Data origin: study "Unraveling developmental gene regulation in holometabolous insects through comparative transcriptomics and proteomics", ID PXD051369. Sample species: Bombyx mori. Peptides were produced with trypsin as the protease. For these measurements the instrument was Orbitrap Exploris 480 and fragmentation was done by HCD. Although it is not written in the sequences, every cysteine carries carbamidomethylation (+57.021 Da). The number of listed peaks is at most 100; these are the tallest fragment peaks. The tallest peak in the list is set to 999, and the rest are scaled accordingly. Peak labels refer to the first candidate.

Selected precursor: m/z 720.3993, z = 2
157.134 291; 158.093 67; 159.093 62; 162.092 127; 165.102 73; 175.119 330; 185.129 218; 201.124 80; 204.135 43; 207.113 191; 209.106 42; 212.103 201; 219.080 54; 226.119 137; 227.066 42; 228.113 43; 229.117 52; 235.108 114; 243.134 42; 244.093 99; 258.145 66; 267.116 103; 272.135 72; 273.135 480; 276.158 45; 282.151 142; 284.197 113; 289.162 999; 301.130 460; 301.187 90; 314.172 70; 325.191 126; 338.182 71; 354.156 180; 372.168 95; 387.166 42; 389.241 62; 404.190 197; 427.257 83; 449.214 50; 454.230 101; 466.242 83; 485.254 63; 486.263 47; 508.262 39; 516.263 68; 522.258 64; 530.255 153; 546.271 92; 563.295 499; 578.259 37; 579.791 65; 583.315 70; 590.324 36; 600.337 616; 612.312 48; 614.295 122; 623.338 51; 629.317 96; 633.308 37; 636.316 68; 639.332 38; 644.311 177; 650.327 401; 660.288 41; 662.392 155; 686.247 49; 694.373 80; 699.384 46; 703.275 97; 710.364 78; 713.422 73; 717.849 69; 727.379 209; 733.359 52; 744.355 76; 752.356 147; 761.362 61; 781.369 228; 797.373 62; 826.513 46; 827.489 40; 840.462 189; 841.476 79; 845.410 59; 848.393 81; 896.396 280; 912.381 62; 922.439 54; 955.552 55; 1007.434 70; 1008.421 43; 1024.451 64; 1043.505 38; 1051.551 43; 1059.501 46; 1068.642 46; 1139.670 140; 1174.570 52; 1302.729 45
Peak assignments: 258.145 [y2-H2O] | 273.135 [a2] | 276.158 [y2] | 301.130 [b2] | 314.172 [int ALE] | 354.156 [b3-H2O] | 372.168 [b3] | 389.241 [y3] | 427.257 [int ALEL] | 454.230 [int PNLE] | 485.254 [b4] | 583.315 [y5-NH3] | 600.337 [y5] | 614.295 [b5] | 699.384 [a6] | 713.422 [y6] | 727.379 [b6] | 826.513 [y7] | 840.462 [b7] | 955.552 [y8] | 1051.551 [b9] | 1068.642 [y9] | 1139.670 [y10] | 1302.729 [y11]
Peptide candidates:
* HYALELIPNLEK (99%)
Calculated mass: 1438.7820 Da; Bonds covered: 9 of 11; From protein: Aminopeptidase (101743240, I3VR81); Position in protein: 97-108; Taxon: Bombyx mori; Precursor neutral mass: 1438.784 Da
Looks chimeric with: AIVM[+15.9949]AHAPDHVEFSVSFQDMSPQYR, charge 4, m/z 720.34; its peaks: 175.119 [y1] | 185.129 [b2] | 284.197 [b3] | 338.182 [y2] | 466.242 [y3] | 563.295 [y4] | 639.332 [b6] | 650.327 [y5] | 710.364 [b7] | 781.369 [y6] | 896.396 [y7] | 1024.451 [y8] | 1059.501 [b10]